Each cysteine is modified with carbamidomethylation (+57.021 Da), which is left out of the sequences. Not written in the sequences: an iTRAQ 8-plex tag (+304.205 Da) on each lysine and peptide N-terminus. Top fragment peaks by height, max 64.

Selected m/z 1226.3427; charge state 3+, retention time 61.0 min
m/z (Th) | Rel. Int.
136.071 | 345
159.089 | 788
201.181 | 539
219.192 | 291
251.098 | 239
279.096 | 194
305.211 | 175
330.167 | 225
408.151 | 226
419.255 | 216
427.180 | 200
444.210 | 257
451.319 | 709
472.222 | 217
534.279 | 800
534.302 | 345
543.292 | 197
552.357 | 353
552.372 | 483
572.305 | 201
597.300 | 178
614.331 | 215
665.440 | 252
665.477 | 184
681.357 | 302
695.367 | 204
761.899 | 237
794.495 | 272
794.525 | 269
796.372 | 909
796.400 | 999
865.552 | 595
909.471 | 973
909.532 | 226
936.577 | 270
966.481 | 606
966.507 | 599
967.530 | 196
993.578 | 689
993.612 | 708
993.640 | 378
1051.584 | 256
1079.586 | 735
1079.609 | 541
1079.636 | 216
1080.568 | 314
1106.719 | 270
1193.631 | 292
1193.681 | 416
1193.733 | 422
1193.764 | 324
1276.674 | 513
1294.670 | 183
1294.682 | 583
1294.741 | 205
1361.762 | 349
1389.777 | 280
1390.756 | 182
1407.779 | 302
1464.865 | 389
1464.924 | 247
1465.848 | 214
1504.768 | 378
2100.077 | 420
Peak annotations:
159.089: imm(W)
279.096: internal DY
305.211: tag ion
330.167: internal TLD
419.255: b(1)+
444.210: internal NTLD
451.319: y(1)+
472.222: internal WLGD
534.279: b(2)+
552.372: y(2)+
665.440: y(3)+
681.357: b(3)+
794.495: y(4)+
796.372: b(4)+
909.471: b(5)+
936.577: y(6)+
966.481: b(6)+
993.578: y(7)+
1079.586: b(7)+
1193.631: b(8)+
1193.681: y(9)+
1294.670: b(9)+
1389.777: y(11)-H2O+
1390.756: y(11)-NH3+
1407.779: y(11)+
1504.768: b(11)-H2O+
Leading candidate: NDFDLGLNTLDYEVWLGDVSIGAAELTK
Probability correct: 0.99
Lower-ranked matches: none in contention
Formula: C152[13C]14H258N38[15N]2O53
Calculated mass: 3675.9133 Da
Precursor error: +25.3 ppm
Cleavages seen: 17 of 27

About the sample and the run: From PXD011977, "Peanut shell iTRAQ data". The specimen is from Arachis hypogaea. Sample details: run type: fraction series; material: shell; extract: high-pH reversed-phase peptide fraction; itraq channels: mixed treatment conditions. Enzyme: trypsin. Instrument: TripleTOF 5600.